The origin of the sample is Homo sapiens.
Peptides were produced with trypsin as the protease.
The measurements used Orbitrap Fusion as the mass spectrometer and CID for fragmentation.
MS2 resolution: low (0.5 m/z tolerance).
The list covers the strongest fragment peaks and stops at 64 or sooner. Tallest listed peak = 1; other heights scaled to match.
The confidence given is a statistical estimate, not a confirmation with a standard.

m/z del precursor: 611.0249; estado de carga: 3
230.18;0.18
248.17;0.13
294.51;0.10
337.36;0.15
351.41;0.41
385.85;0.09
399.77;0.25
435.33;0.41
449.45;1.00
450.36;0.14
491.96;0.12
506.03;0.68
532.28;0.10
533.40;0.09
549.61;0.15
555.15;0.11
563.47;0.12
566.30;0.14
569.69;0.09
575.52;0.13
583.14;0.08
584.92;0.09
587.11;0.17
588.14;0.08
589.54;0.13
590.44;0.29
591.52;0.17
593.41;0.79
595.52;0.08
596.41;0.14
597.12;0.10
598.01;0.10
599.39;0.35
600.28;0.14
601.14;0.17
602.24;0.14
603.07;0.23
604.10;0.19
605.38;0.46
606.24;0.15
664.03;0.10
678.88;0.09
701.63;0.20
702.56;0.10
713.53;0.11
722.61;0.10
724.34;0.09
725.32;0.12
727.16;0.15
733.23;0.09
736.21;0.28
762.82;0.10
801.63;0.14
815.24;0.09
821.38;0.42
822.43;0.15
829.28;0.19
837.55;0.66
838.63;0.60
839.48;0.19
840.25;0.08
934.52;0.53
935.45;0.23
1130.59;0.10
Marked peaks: y7 = 821.38; y8 +I = 934.52; y10 +PV = 1130.59; y10(2+) = 566.30; b1(2+) +[TMT6plex]-K[TMT6plex] = 294.51; b2 +N = 701.63; b2(2+) = 351.41; b3(2+) +P = 399.77; b4(2+) +V = 449.45; b5(2+) +I = 506.03; b6(2+) +S = 549.61; b8(2+) +QT = 664.03; b10(2+) +GS = 736.21; b11(2+) +W = 829.28; b10-18(2+) = 727.16; precursor-18(3+) = 605.38; b2 13C = 702.56; y7 13C = 822.43; y8 13C = 935.45
Leading candidate: [TMT6plex]-K[TMT6plex]NPVISQTGSWR
Confidence in the match: 99%
Mods: a TMT 6/10/11-plex tag on the N-terminus and a TMT 6/10/11-plex tag on K1; Calculated mass: 1830.0518 Da; Share of listed intensity explained: 42%; Cleavages seen: 9 of 11; Organism: Homo sapiens; Precursor neutral mass: 1830.053 Da; Order not fixed by the main ion series: Q7-T8, G9-S10